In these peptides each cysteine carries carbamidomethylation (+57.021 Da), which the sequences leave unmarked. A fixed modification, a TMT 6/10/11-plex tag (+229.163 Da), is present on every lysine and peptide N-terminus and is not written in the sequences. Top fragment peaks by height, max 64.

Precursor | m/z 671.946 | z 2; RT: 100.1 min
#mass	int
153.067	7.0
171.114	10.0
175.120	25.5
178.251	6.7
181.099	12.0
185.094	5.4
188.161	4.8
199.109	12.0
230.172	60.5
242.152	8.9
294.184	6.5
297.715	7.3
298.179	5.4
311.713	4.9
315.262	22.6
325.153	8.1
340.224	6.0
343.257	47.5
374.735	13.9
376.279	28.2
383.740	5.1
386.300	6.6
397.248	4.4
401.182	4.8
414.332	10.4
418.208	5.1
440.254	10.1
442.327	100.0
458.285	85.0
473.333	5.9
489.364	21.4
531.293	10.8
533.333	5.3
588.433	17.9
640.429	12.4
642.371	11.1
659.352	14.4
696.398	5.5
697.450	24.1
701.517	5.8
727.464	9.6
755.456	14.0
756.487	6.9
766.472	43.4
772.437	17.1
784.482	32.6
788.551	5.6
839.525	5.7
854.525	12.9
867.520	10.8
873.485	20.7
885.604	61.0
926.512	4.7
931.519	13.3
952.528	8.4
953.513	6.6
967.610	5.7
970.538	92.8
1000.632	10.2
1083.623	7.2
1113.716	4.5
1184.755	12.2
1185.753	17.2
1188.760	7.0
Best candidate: LDPSIVLK
ID confidence: 0.99
Modified residues: only the fixed ones | Calculated mass: 1341.8637 Da | Bond coverage: 7 of 7 | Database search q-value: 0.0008 | Precursor neutral mass: 1341.877 Da | Stretches of unproven order: none
Peak identities:
230.172  tag ion
298.179  internal-PSI
315.262  a1
343.257  b1
376.279  y1
397.248  internal-PSIV
458.285  b2
489.364  y2
588.433  y3
642.371  b4
701.517  y4
727.464  a5
755.456  b5
788.551  y5
854.525  b6
885.604  y6
967.610  b7
1000.632  y7

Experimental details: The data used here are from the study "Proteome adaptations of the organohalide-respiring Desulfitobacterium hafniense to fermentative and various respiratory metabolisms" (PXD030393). The sample originates from Desulfitobacterium hafniense DCB-2. The sample: strain: DCB-2; material: cells; extract: OFF-Gel peptide fraction; fraction: 06. Proteolysis was carried out with trypsin. For these measurements the instrument was Orbitrap Fusion Lumos and fragmentation was done by HCD.